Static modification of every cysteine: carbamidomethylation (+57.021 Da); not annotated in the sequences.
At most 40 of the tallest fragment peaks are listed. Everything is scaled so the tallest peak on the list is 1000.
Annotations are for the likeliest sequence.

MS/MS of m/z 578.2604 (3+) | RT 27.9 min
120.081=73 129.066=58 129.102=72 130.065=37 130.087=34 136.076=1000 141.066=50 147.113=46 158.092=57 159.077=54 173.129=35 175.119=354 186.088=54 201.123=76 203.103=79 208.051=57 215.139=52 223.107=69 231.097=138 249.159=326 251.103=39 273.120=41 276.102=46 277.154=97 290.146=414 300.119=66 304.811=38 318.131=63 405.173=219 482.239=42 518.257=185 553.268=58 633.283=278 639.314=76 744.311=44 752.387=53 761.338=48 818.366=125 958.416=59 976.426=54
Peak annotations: y1+ +R = 175.119, y2+ +D = 290.146, y3+ +D = 405.173, y4+ +I = 518.257, y5+ +D = 633.283, y6+ +Q = 761.338, y7+ +G = 818.366, y9+ +GT = 976.426, b2+ +YL = 277.154, y1-NH3+ = 158.092, y2-NH3+ = 273.120, y6-NH3+ = 744.311, y9-H2O+ = 958.416, a2+ = 249.159, int. GT-H2O = 141.066, int. GT = 159.077, int. GQ = 186.088, int. TE-CO = 203.103, int. LT = 215.139, int. SY-CO = 223.107, int. TE = 231.097, int. SY = 251.103, int. TES-H2O = 300.119, int. TES = 318.131, imm(Y) = 136.076
Possible peptides: {"YLTESYGTGQDIDDR": "near certain"}
Molecular formula: C73H109N19O30; Calculated monoisotopic mass: 1731.7588 Da; Error: +0.3 ppm; Share of listed intensity explained: 83%; From protein: Unconventional myosin-VI (MYO6, Q9UM54); Protein positions: 167-181; Taxon: Homo sapiens; Neutral mass: 1731.759 Da

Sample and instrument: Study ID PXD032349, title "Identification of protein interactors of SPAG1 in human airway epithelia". The analysed material came from Homo sapiens. The protease used was trypsin. Setup: Q Exactive HF, HCD.